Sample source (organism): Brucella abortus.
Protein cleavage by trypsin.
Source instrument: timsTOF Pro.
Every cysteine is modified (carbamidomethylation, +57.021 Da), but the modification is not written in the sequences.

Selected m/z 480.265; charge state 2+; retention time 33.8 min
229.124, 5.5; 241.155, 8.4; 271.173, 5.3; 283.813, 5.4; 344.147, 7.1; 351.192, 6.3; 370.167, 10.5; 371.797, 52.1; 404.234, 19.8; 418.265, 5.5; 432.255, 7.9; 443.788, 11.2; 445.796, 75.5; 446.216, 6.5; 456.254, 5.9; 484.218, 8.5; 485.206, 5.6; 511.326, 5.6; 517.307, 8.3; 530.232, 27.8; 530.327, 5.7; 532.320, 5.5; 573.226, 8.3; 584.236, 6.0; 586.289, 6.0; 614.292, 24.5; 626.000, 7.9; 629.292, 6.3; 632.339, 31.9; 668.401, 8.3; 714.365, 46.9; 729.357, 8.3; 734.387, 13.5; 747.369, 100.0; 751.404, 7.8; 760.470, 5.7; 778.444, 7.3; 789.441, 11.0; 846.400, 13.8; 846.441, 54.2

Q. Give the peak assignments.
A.
404.23,y3 +WAK
517.31,y4 +L
632.34,y5 +D
747.37,y6 +D
846.44,y7 +V
729.36,y6-H2O
344.15,internal-DDL

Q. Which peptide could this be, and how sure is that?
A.
1) LVDDLWAK | 99%

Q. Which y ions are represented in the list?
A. y3, y4, y5, y6 and y7.

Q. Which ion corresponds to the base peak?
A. Ion y6 is the peak at m/z 747.369: the last 6 residues (DDLWAK), charge 1+.